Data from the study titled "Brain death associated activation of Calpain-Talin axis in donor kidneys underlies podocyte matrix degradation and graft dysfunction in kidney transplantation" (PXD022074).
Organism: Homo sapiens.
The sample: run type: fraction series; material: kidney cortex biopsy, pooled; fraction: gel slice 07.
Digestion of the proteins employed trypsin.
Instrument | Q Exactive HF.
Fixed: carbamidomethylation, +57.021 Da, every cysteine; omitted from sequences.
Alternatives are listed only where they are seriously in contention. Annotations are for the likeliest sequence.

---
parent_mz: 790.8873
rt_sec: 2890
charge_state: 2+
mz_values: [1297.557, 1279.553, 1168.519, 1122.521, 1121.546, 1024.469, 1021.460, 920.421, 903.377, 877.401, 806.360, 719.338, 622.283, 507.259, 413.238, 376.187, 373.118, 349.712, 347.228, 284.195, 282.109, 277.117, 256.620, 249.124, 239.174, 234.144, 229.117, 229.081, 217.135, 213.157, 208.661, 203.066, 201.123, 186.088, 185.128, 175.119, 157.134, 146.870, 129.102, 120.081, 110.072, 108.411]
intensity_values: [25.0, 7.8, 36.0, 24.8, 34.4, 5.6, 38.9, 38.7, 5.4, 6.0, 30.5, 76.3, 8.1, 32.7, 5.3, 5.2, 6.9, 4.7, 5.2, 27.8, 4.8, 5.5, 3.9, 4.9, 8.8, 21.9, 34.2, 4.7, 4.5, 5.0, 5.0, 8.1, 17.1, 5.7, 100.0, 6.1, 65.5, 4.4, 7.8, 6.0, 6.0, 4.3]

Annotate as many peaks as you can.
120.08 [immonium F] | 129.10 [y1-H2O+] | 157.13 [a2+] | 185.13 [b2+] | 201.12 [int(LS)] | 229.12 [int(VE)] | 234.14 [y2+] | 249.12 [int(FT)] | 277.12 [int(EF)] | 284.20 [b3+] | 347.23 [y3+] | 373.12 [int(PDC)] | 376.19 [int(VEF)] | 413.24 [b4+] | 507.26 [y4+] | 622.28 [y5+] | 719.34 [y6+] | 806.36 [y7+] | 903.38 [y8-NH3+] | 920.42 [y8+] | 1021.46 [y9+] | 1168.52 [y10+] | 1279.55 [y11-H2O+] | 1297.56 [y11+]

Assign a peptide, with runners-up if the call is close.
ALVEFTNSPDCLSK - 0.99